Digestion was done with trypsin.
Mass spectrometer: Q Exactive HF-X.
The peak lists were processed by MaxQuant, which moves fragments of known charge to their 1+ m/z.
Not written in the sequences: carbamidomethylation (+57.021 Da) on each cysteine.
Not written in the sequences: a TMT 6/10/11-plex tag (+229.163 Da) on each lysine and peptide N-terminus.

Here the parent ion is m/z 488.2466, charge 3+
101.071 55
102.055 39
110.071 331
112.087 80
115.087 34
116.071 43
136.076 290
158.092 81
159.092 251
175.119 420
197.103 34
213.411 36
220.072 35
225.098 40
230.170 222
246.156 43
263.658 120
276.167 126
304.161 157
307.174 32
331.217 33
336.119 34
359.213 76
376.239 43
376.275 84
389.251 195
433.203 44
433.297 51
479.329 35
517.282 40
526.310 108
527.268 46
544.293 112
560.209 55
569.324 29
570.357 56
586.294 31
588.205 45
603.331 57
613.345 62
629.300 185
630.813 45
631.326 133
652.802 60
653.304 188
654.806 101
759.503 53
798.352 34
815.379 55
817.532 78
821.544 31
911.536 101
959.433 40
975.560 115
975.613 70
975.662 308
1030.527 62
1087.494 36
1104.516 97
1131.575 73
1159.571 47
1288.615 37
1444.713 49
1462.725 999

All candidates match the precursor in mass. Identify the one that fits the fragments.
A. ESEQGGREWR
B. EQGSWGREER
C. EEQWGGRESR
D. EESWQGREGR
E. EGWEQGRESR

(B)
Matching the b and y ions to the spectrum gives 4 for A, 10 for B, 4 for C, 5 for D and 4 for E.

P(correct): 99%
Fragment annotation: 1462.725 precursor | 175.119 y1 | 159.092 imm(W) | 230.170 cleaved tag | 629.300 y5-17 | 304.161 y2 | 631.326 b4 | 544.293 b3 | 1104.516 y9 | 158.092 y1-17 | 112.087 imm(R-17) | 359.213 b1 | 1131.575 a8 | 1030.527 b7 | 603.331 a4 | 815.379 y6-17 | 101.071 imm(Q) | 1159.571 b8 | 527.268 b3-17 | 433.203 y3 | 959.433 y8-17 | 102.055 imm(E) | 1288.615 b9 | 1087.494 y9-17 | 331.217 a1